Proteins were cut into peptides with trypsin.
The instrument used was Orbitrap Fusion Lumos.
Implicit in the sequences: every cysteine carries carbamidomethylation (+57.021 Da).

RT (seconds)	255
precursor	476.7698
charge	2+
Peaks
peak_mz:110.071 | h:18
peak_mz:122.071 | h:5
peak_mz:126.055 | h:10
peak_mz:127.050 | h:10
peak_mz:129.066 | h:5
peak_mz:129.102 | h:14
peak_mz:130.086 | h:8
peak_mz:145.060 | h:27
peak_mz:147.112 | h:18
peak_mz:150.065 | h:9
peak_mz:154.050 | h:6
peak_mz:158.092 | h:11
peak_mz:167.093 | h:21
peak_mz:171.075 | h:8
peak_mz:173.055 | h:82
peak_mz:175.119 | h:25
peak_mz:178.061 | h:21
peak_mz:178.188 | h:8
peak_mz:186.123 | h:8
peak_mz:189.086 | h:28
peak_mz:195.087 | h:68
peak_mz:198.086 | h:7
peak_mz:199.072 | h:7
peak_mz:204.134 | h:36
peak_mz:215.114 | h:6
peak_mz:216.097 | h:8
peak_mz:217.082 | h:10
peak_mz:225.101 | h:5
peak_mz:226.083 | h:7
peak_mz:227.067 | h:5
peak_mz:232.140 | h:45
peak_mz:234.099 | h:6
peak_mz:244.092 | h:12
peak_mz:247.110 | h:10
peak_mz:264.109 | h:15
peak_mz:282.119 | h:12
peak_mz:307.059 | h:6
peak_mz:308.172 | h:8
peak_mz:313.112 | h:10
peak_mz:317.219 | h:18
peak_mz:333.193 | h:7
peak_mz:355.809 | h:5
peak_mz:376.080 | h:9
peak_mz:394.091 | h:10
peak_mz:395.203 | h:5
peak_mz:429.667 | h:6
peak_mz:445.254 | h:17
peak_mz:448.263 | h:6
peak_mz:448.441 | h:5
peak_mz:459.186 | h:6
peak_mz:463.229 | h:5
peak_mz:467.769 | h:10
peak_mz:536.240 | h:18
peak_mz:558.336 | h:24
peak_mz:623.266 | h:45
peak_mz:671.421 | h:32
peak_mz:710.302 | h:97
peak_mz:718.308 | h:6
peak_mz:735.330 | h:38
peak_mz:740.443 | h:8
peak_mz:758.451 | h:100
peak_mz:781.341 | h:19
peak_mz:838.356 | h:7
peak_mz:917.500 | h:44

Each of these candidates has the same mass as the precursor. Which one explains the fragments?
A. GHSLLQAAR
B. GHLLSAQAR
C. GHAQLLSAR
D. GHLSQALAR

A (GHSLLQAAR).

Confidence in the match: 99%
Labelled peaks: {"110.07": "immonium H", "158.09": "y1-NH3", "167.09": "a2", "175.12": "y1", "195.09": "b2", "264.11": "b3-H2O", "282.12": "b3", "395.20": "b4", "445.25": "y4", "448.26": "y8^2", "467.77": "p-H2O^2", "558.34": "y5", "671.42": "y6", "740.44": "y7-H2O", "758.45": "y7"}